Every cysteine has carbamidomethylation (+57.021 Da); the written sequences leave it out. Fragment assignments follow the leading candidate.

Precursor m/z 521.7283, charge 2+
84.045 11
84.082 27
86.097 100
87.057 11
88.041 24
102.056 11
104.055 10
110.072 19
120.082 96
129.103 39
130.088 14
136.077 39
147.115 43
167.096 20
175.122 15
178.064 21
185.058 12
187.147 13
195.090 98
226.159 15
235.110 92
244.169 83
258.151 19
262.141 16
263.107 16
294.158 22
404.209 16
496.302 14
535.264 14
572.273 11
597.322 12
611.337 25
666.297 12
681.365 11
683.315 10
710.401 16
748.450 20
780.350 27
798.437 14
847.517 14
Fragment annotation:
ion	m/z
Imm-F	120.082
a2	235.110
y1	147.115
y1-H2O	129.103
Imm-K-NH3	84.082
y6	780.350
a1	88.041
y2-NH3	258.151
b2	263.107
y4	535.264
y1-NH3	130.088
y5	666.297
Imm-N	87.057
Imm-E-H2O	84.045
Imm-E	102.056
Imm-M	104.055
Candidate peptides:
- DFNMMEQK	90%
Monoisotopic mass: 1041.4260 Da; Error: +15.4 ppm; Matched intensity: 42%; Cleavages seen: 4 of 7; Protein's organism: Homo sapiens; Neutral mass: 1041.442 Da; Residues whose order the peaks leave open: D1-F2, M5-Q7

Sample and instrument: Sampled organism(s): Homo sapiens. The sample: strain: HK-2; material: cells. Protein digestion was performed with trypsin. Acquisition: HCD on Q Exactive.